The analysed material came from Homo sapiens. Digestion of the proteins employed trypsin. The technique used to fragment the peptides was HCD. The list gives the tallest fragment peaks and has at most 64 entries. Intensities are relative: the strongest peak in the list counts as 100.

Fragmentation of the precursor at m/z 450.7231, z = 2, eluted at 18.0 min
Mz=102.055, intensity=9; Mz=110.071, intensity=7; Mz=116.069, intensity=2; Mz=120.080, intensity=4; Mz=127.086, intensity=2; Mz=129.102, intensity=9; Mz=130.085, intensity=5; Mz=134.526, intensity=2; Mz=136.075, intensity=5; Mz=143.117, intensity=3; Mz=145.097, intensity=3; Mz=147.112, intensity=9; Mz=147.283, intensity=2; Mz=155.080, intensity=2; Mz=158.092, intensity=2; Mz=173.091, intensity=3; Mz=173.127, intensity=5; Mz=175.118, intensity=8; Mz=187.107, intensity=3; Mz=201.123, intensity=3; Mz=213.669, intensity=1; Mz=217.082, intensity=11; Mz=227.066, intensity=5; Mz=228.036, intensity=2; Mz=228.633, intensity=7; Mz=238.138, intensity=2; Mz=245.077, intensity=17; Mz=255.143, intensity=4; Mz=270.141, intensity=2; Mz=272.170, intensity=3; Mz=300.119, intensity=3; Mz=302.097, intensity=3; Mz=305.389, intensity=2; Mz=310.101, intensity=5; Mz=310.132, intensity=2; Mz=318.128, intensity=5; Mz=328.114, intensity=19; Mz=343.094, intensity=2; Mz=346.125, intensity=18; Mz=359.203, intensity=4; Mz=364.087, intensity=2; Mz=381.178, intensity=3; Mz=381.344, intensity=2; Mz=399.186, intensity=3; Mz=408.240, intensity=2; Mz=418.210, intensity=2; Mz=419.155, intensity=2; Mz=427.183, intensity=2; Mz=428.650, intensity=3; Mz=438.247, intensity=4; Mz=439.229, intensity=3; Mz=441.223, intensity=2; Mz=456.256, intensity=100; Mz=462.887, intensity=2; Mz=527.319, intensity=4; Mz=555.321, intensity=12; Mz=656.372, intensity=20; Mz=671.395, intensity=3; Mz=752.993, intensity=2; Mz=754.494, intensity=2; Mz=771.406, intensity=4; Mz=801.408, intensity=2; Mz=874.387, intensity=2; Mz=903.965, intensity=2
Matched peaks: y(1) +R = 175.118, y(2) +P = 272.170, y(3) +S = 359.203, y(4) +P = 456.256, y(4)²⁺ = 228.633, y(5) +V = 555.321, y(6) +T = 656.372, y(7) +D = 771.406, b(2) +[Acetyl]-SD = 245.077, b(3) +T = 346.125, y(1)-NH3 = 158.092, y(2)-NH3 = 255.143, y(4)-H2O = 438.247, y(4)-NH3 = 439.229, b(2)-H2O = 227.066, b(3)-H2O = 328.114, b(4)-H2O = 427.183, a(1) = 102.055, a(2) = 217.082, a(3) = 318.128, internal TV-CO = 173.127, internal TV = 201.123
Suggested sequence: [Acetyl]-SDTVPSPR (high)
Molecular formula: C37H61N11O15 | Calculated mass: 899.4349 Da | Explained intensity: 69% | Bond coverage: 7 of 7 | From protein: Fibronectin (FN1, P02751) | Organism: Homo sapiens | Order not shown by the fragments: none